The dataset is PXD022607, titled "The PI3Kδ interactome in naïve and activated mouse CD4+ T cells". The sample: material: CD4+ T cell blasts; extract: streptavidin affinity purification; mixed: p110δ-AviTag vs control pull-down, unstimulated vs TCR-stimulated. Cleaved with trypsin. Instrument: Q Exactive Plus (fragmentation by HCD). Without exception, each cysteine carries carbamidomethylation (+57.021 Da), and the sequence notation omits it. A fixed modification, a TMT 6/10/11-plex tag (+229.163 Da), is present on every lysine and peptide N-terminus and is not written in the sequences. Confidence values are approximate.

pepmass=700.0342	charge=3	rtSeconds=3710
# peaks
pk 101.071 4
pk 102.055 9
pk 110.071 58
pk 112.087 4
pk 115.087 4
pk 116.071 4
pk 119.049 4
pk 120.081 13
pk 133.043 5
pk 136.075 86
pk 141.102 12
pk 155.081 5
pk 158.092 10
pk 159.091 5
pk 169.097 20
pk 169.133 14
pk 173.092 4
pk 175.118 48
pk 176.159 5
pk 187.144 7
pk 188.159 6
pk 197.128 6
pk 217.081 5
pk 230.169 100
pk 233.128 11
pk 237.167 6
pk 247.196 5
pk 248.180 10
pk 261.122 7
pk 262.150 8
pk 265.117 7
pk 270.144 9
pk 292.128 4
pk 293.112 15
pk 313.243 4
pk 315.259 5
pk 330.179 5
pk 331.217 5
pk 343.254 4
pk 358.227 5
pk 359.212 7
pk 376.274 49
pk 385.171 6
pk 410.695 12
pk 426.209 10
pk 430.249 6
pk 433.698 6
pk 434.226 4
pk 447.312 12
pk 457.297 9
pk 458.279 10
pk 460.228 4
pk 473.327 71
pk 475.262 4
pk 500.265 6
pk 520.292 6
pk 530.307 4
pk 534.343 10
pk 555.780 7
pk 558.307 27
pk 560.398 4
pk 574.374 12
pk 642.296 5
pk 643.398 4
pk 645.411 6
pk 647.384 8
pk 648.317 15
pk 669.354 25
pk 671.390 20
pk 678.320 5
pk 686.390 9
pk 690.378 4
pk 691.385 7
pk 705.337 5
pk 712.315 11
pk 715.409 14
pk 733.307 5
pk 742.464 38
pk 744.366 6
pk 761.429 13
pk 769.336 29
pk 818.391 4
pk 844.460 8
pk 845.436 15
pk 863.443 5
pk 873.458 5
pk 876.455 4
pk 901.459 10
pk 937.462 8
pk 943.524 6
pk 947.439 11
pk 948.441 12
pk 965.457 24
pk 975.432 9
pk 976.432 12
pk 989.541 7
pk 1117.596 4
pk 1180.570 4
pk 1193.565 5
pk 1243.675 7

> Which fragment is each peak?
y1 376.27
y2 473.33
y2^2 237.17
y3 574.37
y4 645.41
y5 742.46
b2 434.23
b4 712.32
b5 769.34
b7 965.46
b4-CH4SO 648.32
b5-CH4SO 705.34
b7-CH4SO 901.46
b7-H2O 947.44
b9-CH4SO 1193.57
a7 937.46
int(PAT) 270.14
imm(E) 102.06
imm(Y) 136.08
cleaved tag 230.17
b7-H2O M+1 948.44

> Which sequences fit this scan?
GM(+15.99)YDGPVYEVPATPK, probability 0.99

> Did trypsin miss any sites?
None present.

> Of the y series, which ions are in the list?
y1, y2, y3, y4 and y5.

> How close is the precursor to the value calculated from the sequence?
Error -2.4 ppm vs. calculated m/z 700.0359.